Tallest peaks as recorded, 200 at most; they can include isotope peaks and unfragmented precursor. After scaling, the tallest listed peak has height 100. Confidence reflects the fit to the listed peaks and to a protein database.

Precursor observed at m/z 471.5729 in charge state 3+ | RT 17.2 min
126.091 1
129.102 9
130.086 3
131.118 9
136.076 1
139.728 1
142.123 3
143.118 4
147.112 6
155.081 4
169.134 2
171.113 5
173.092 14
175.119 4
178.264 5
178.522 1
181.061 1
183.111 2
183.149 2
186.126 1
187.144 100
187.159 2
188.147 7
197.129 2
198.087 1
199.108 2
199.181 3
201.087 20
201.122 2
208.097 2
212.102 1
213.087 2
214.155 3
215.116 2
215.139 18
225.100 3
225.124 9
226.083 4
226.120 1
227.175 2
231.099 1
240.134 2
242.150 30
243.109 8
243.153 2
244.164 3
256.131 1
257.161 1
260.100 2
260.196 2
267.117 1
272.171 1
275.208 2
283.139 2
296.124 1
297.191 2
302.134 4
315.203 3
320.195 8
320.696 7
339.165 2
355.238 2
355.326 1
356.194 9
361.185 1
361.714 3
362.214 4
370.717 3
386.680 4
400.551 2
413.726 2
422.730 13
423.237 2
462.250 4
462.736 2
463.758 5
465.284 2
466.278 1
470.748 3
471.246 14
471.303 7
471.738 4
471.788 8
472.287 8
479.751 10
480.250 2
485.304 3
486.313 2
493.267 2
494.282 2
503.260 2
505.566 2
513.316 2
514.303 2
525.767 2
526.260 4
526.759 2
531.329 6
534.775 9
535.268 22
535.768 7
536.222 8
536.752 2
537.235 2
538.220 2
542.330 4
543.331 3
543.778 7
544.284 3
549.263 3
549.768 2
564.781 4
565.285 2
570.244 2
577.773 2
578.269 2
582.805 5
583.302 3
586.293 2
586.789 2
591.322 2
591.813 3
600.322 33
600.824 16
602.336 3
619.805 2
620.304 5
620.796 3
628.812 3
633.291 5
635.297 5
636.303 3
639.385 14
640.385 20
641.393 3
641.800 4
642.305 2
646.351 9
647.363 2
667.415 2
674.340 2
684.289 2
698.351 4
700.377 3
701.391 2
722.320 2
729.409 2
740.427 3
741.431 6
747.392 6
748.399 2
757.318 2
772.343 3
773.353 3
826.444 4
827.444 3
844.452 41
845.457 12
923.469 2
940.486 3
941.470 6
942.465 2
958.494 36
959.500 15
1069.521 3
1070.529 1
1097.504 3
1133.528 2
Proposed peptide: IQVEK(carb)HVSNC(cam)R - 35%; (carb)-IQVEKHVSNC(cam)R - 5%
Fragment assignments (first sequence): 175.119 -> y1; 214.155 -> a2; 225.100 -> y3^2; 225.124 -> b2-17; 242.150 -> b2; 243.153 -> b2 13C; 260.100 -> y4-17^2; 386.680 -> y6^2; 536.222 -> y4; 536.752 -> y8^2; 577.773 -> y9-17^2; 586.293 -> y9^2; 586.789 -> y9^2 13C; 619.805 -> b10^2; 635.297 -> y5; 636.303 -> y5 13C; 641.800 -> y10-17^2; 642.305 -> y10-17^2 13C; 772.343 -> y6; 773.353 -> y6 13C

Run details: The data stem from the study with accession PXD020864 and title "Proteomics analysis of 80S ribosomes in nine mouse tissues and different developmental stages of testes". Species sampled: Mus musculus. The study profiles the protein composition of 80S monosomes purified from nine adult mouse tissues to look for tissue-specific ribosome heterogeneity. It also profiles testes at 1, 2, 3 and 4 weeks after birth to follow ribosome composition during testis development. Recorded for this sample: material: testis; time: 4 weeks postnatal; extract: 80S ribosome (monosome) proteins. Enzyme used for proteolysis: trypsin. Instrument = Orbitrap Fusion Lumos; fragmentation = HCD.